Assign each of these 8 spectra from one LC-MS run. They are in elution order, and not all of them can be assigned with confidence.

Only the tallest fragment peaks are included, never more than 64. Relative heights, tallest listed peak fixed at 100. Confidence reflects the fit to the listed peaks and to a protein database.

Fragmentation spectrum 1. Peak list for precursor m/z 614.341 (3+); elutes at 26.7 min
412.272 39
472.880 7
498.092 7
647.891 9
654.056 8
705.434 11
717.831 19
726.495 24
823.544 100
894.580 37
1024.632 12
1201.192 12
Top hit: AQVTTDTTEAPPVK(cam)VVK, 35%; something unlisted, 65%
Peak labels:
y6 726.495
y7 823.544
y7(2+) 412.272
y8 894.580

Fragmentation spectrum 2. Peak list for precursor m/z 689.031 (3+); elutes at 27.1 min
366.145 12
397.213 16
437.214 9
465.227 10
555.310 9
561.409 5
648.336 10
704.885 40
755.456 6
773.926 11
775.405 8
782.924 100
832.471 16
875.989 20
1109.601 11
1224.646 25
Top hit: EGQSVGVIADGIDKNGKPH(ox)K, 20%; EGQSVGVIADGIDKNGKP(ox)HK, 15%; something unlisted, 65%
The site of the modification is ambiguous.
Peak labels, taking the likeliest candidate:
y3 397.213
y10 1109.601
y10(2+) 555.310
y11 1224.646
y12(2+) 648.336
y13(2+) 704.885
y15(2+) 782.924
y16(2+) 832.471
y17(2+) 875.989
y15-H2O(2+) 773.926

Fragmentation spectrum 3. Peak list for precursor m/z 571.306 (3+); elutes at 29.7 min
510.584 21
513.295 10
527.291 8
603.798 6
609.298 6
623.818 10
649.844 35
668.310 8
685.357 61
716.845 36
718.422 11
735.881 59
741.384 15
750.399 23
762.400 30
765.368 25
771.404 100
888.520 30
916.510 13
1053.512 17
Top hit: GIATAS(fo)SAHGLGTAALSAK, 15%; GIATASS(fo)AHGLGTAALSAK, 15%; something unlisted, 70%
The site of the modification is ambiguous.
Peak labels, taking the likeliest candidate:
y8 718.422
y10 888.520
y11(2+) 513.295
y14(2+) 649.844
y15(2+) 685.357
y16(2+) 735.881
y17(2+) 771.404
y17-H2O(2+) 762.400

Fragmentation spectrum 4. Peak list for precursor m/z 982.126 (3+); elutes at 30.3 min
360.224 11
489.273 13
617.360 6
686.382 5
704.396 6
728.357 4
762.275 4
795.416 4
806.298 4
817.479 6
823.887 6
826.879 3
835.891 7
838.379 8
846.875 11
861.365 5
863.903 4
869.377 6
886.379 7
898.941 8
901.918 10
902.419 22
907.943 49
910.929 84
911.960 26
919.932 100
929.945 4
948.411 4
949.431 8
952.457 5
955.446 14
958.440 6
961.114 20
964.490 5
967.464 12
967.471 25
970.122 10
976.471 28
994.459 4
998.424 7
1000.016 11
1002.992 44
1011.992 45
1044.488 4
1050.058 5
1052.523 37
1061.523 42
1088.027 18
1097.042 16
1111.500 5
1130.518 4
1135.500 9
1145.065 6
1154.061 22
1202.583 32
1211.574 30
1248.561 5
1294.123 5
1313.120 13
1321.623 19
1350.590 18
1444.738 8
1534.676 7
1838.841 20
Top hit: GGSTGYDNAVALPAGGRGDEEELSKENVK and an aluminium ion in place of three protons (+23.958 Da), position not fixed by the fragments, 90%
Peak labels:
y3 360.224
y4 489.273
y5 617.360
y6 704.396
y7 817.479
y15(2+) 835.891
y17 1838.841
y17(2+) 919.932
y18(2+) 976.471
y19(2+) 1011.992
y20(2+) 1061.523
y21(2+) 1097.042
y22(2+) 1154.061
y23(2+) 1211.574
y25(2+) 1321.623
y6-H2O 686.382
y15-H2O(2+) 826.879
y17-H2O(2+) 910.929
y18-H2O(2+) 967.464
y19-H2O(2+) 1002.992
y20-H2O(2+) 1052.523
y21-H2O(2+) 1088.027
y22-H2O(2+) 1145.065
y23-H2O(2+) 1202.583
y25-NH3(2+) 1313.120
b9-NH3 806.298

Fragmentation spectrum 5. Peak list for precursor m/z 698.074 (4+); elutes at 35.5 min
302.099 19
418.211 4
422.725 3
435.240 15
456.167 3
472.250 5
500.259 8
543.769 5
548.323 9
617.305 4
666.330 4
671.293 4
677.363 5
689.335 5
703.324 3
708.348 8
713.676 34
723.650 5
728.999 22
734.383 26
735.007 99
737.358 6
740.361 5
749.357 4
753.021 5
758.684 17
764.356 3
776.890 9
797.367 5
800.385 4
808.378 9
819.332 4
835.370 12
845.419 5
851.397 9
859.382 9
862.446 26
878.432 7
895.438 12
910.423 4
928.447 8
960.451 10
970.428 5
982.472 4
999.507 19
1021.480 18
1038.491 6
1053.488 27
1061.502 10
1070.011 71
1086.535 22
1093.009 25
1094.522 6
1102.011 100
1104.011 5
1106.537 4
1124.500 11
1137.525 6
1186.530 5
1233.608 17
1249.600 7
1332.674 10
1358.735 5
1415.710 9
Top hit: ITADDAPGETW(ox)HM(ox)VFSHQGEIPYR, 50%; ITADDAPGETWH(ox)M(ox)VFSHQGEIPYR, 20%; something unlisted, 30%
The site of the modification is ambiguous.
Peak labels, taking the likeliest candidate:
y3 435.240
y4 548.323
y5 677.363
y6 734.383
y7 862.446
y8 999.507
y8(2+) 500.259
y9 1086.535
y9(2+) 543.769
y10 1233.608
y10(2+) 617.305
y11 1332.674
y12(2+) 740.361
y15(2+) 960.451
y17(2+) 1053.488
y18(2+) 1102.011
y18(3+) 735.007
y19(2+) 1137.525
y19(3+) 758.684
y21(3+) 835.370
y3-NH3 418.211
y7-NH3 845.419
y7-H2O(2+) 422.725
y8-NH3 982.472
y12-CH4SO 1415.710
y13-NH3(2+) 800.385
y15-CH4SO(2+) 928.447
y17-CH4SO(2+) 1021.480
y18-CH4SO(2+) 1070.011
y18-H2O(2+) 1093.009
y20-NH3(2+) 1186.530
internal ADD 302.099

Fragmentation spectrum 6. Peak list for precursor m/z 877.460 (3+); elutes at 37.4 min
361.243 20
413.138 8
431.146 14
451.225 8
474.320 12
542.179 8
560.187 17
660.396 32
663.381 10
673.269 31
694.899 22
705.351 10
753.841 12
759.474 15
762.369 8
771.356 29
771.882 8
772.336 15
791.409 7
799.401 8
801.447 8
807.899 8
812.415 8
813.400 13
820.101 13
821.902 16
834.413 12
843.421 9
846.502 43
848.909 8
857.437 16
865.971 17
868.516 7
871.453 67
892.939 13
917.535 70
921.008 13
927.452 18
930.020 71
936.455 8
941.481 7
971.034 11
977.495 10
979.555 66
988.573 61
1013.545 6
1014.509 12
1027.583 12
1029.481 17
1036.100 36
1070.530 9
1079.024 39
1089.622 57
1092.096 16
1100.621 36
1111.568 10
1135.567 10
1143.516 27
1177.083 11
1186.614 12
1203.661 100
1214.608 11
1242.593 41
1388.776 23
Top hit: GDEEELVKENVK(cam)NTAASVGEITLK, 90%
Mods: carbamidomethylation on K12
Calculated mass: 2629.3447 Da
Species: Arabidopsis thaliana
Peak labels:
y3 361.243
y6 660.396
y7 759.474
y8 846.502
y9 917.535
y10 988.573
y11 1089.622
y12 1203.661
y13 1388.776
y13(2+) 694.899
y15(2+) 801.447
y16(2+) 865.971
y17(2+) 930.020
y18(2+) 979.555
y19(2+) 1036.100
y20(2+) 1100.621
b4 431.146
b5 560.187
b6 673.269
b7 772.336
b9 1029.481
b10 1143.516
b11 1242.593
b14(2+) 821.902
b16(2+) 892.939
b17(2+) 936.455
b19(2+) 1014.509
b20(2+) 1079.024
b21(2+) 1135.567
y17-H2O(2+) 921.008
y18-NH3(2+) 971.034
y19-NH3(2+) 1027.583
y20-NH3(2+) 1092.096
b4-H2O 413.138
b5-H2O 542.179
b12-H2O(2+) 705.351
b13-H2O(2+) 762.369
b14-NH3(2+) 813.400
b15-NH3(2+) 848.909
b17-H2O(2+) 927.452
b18-NH3(2+) 977.495
b22-H2O(2+) 1177.083
prec-H2O(3+) 871.453

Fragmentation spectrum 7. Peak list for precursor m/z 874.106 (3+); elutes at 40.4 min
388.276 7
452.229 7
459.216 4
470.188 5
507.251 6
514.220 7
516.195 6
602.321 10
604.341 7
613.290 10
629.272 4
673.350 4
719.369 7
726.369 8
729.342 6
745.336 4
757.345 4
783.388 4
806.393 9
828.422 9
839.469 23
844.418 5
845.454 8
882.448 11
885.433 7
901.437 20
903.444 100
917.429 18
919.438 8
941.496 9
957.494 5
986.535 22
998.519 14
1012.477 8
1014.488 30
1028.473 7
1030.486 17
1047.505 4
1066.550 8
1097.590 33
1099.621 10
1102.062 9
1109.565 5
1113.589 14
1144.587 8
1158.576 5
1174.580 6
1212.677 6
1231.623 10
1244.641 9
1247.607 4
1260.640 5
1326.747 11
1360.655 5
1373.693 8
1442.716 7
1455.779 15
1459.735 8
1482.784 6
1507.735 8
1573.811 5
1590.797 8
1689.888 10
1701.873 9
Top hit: unidentified

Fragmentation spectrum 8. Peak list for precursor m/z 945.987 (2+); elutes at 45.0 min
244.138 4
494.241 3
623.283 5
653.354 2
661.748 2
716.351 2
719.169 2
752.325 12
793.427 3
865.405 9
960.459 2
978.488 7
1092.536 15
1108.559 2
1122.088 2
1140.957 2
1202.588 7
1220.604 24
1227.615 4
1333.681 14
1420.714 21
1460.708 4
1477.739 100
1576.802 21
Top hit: ATAAVGSLQNLIEEW(kyn)ER, 85%; something unlisted, 15%
Mods: oxidation to kynurenine on W15
Calculated mass: 1889.9483 Da
Peak labels:
y3 494.241
y4 623.283
y5 752.325
y6 865.405
y7 978.488
y8 1092.536
y9 1220.604
y10 1333.681
y11 1420.714
y12 1477.739
y13 1576.802
y9-H2O 1202.588
y12-NH3 1460.708

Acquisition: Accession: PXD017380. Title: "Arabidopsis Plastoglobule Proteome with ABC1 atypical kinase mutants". Source organism: Arabidopsis thaliana. Experimental condition: strain: Col-0; time: 2.5 weeks growth; medium: soil, 16 hour photoperiod. The digesting enzyme was trypsin. Data were collected on Q Exactive.